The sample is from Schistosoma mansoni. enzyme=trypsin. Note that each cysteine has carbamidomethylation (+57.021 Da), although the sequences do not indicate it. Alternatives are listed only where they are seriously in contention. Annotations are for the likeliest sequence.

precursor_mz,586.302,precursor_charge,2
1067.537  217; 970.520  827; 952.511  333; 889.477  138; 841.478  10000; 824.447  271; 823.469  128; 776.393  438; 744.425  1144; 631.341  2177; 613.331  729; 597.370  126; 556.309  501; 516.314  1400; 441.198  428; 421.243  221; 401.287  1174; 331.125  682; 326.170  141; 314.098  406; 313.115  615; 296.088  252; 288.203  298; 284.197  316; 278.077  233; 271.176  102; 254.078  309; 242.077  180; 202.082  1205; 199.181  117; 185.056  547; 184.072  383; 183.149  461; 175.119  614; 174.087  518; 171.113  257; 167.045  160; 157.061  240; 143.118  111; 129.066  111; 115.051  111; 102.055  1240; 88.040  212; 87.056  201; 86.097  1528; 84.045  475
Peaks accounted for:
84.045 imm. E-H2O
86.097 imm. L/I
87.056 a1
88.040 imm. D
102.055 imm. E
174.087 a2
175.119 y1
184.072 b2-H2O
185.056 b2-NH3
202.082 b2
271.176 y2-NH3
288.203 y2
313.115 b3-H2O
314.098 b3-NH3
326.170 internal-PID
331.125 b3
401.287 y3
421.243 y7 2+
441.198 internal-PIDD
516.314 y4
613.331 y5-H2O
631.341 y5
744.425 y6
823.469 y7-H2O
824.447 y7-NH3
841.478 y7
952.511 y8-H2O
970.520 y8
Rank 1: NSEPIDDILR
Confidence in the match: very high, 99%
Chemical formula: C49H82N14O19
Calculated monoisotopic mass: 1170.5881 Da
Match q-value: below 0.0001
Protein: RGS domain-containing protein (G4LX25)
Protein's organism: Schistosoma mansoni
Measured neutral mass: 1170.589 Da
Stretches of unproven order: N1-S2